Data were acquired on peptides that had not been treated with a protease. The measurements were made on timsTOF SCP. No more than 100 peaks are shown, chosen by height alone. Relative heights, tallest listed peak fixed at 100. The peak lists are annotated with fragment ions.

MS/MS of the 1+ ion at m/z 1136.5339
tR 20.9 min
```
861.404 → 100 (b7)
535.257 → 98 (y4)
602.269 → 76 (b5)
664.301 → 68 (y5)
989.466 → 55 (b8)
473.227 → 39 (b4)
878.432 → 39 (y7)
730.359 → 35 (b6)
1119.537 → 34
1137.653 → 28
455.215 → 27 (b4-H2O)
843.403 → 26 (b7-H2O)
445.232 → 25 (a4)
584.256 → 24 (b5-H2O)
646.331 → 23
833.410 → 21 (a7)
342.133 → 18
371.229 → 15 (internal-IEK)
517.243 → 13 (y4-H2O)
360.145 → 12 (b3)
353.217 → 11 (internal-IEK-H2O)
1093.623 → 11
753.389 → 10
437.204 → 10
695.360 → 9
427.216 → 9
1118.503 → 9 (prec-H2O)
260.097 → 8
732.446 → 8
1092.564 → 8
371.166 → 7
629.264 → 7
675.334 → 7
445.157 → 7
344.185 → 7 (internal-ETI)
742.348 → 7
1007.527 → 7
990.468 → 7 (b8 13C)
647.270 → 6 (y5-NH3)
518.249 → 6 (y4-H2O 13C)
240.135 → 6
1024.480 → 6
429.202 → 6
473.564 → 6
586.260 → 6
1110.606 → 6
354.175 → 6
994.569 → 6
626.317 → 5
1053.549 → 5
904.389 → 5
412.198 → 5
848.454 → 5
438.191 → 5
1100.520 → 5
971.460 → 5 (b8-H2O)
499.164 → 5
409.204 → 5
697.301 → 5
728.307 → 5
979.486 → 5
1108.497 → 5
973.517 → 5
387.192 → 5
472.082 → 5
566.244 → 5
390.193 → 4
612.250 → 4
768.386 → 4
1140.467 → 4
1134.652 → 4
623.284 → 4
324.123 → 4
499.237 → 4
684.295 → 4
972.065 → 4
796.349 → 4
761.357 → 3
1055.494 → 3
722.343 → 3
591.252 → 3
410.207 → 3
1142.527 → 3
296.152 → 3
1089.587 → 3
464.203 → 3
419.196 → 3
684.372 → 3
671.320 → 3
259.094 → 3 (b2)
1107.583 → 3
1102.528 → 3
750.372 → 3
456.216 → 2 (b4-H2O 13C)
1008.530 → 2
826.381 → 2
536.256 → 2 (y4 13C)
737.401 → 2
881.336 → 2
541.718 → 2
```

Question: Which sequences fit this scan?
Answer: EETIEKMQE, very high

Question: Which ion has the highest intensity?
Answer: Ion: b7. m/z: 861.404. Corresponds to the first 7 residues (EETIEKM), charge 1+.

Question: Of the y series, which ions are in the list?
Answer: y4, y5 and y7.

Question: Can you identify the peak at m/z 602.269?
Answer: The signal at m/z 602.269 is annotated b5: the first 5 residues (EETIE), charge 1+.